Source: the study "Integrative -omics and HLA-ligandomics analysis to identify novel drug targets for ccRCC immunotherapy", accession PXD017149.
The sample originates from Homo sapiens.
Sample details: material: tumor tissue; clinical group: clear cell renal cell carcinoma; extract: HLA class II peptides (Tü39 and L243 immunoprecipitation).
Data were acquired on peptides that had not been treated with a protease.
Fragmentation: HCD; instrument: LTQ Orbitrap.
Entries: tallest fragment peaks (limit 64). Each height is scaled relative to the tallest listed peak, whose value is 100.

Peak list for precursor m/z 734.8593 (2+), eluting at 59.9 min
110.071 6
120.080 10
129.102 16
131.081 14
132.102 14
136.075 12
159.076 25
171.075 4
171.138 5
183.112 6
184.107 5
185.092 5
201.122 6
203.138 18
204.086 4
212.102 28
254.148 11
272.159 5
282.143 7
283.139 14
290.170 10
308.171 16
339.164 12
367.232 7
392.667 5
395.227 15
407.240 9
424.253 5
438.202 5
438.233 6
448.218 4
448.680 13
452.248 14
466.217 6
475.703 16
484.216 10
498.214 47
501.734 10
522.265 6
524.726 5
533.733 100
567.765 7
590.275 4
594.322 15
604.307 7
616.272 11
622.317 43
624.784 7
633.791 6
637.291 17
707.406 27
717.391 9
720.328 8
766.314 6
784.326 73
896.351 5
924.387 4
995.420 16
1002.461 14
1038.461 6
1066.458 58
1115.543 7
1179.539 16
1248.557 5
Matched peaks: y1 132.102; y2 203.138; y3 290.170; b3 308.171; b4 407.240; b5 522.265; b6 637.291; b7 784.326; b7 2+ 392.667; b9 995.420; b9 2+ 498.214; b10 1066.458; b10 2+ 533.733; b11 1179.539; b11 2+ 590.275; b12 2+ 633.791; y3-H2O 272.159; b7-CH4SO 720.328; b7-H2O 766.314; b10-CH4SO 1002.461; b10-H2O 2+ 524.726; b11-CH4SO 1115.543; b12-H2O 1248.557; b12-H2O 2+ 624.784; a10 1038.461; int SA-CO 131.081; int SA 159.076; int LS-H2O 183.112; int PN-CO 184.107; int LS 201.122; int PN 212.102; int PNA 283.139; imm. H 110.071
Putative IDs: {"VAHVDDM[Oxidation]PNALSAL": 0.99}
Mods: oxidation on M7
Formula: C62H101N17O22S
Theoretical neutral mass: 1467.7028 Da
Explained intensity: 64%
Bond coverage: 10 of 13
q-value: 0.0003